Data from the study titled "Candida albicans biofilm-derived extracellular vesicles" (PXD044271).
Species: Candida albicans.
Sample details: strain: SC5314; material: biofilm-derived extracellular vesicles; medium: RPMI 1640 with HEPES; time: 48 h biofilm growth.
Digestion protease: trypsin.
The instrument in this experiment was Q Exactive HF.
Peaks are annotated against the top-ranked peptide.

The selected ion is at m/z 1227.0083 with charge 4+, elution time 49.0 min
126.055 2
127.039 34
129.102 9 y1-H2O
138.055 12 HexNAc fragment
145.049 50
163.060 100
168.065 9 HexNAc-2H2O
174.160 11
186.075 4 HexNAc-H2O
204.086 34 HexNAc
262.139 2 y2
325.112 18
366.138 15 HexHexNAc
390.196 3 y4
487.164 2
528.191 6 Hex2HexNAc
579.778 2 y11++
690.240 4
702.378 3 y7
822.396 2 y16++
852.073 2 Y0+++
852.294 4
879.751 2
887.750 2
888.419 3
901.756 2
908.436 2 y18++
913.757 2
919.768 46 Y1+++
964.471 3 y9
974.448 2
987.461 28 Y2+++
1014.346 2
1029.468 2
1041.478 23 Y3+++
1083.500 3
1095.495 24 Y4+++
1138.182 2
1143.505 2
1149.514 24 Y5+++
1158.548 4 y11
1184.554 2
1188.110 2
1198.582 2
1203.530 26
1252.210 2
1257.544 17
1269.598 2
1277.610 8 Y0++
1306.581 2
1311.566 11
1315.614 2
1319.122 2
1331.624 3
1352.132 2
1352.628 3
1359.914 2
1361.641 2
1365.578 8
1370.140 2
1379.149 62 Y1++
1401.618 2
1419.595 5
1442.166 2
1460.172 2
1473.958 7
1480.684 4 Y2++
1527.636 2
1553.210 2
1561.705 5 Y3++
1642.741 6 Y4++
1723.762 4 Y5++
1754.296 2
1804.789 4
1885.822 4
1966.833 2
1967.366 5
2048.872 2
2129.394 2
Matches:
1. KYFGN(HexNAc2Hex12)ETASAEVVGHFDNVVGADK, good, 90%
Modifications: an N-glycan of composition HexNAc2Hex12 on N5 | Calculated mass: 4904.0062 Da | Precursor error: -0.4 ppm | Protein: pH-regulated antigen PRA1 (PRA1, P87020) | Position in protein: 85-108 | Protein's organism: Candida albicans | Neutral mass: 4904.004 Da